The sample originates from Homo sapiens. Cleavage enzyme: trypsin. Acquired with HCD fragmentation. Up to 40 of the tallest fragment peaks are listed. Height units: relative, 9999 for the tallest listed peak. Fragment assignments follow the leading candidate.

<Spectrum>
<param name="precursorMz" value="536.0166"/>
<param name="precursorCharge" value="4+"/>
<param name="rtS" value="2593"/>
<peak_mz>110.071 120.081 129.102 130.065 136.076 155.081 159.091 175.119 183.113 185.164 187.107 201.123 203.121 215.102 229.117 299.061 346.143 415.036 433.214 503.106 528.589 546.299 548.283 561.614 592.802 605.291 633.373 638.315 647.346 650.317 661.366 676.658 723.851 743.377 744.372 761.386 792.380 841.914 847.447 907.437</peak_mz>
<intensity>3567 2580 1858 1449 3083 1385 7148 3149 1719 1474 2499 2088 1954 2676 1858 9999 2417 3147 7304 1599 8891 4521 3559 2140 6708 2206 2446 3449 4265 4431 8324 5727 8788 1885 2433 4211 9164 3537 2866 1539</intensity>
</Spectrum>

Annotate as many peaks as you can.
110.071 [Imm-H], 120.081 [Imm-F], 175.119 [y1], 187.107 [internal-DV-CO], 201.123 [a2], 215.102 [internal-DV], 229.117 [b2], 346.143 [internal-DVM], 528.589 [y12 3+], 561.614 [y13 3+], 592.802 [y9 2+], 605.291 [y14 3+], 638.315 [y15 3+], 650.317 [y10 2+], 676.658 [y16 3+], 723.851 [y11 2+], 792.380 [y12 2+], 841.914 [y13 2+], 907.437 [y14 2+]

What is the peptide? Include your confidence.
IDVMVHFDLPQQEERER
Conf.: 99%
Competing matches: none in contention

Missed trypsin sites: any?
It contains 1, located after R15.

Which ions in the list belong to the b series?
b2.